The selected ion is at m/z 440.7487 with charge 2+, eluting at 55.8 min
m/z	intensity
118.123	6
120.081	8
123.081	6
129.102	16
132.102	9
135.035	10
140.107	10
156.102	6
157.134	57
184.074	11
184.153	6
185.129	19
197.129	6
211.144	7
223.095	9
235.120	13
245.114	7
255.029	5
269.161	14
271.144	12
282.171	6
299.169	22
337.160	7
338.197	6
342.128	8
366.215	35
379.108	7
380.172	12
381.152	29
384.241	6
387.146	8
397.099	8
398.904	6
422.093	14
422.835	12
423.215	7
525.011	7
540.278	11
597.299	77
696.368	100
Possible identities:
1. ALVGSSPHL [99%]
Modifications: none
Elemental formula: C39H65N11O12
Calculated monoisotopic mass: 879.4814 Da
Mass error: +1.6 ppm
Share of listed intensity explained: 54%
Bonds covered: 6 of 8
Taxon: Homo sapiens
Order not shown by the fragments: A1-L2
Ions assigned: 132.102 = y1, 157.134 = a2, 185.129 = b2, 235.120 = internal PH, 269.161 = y2, 366.215 = y3, 540.278 = y5, 597.299 = y6, 696.368 = y7

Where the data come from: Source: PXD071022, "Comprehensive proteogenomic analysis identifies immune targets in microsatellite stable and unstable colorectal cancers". Sample organism: Homo sapiens. Sample conditions: material: primary tumor tissue (colon); clinical group: colorectal adenocarcinoma; extract: HLA class I peptides (W6/32 immunoprecipitation). Note that the peptides were measured with no protease digestion. The data come from Orbitrap Ascend.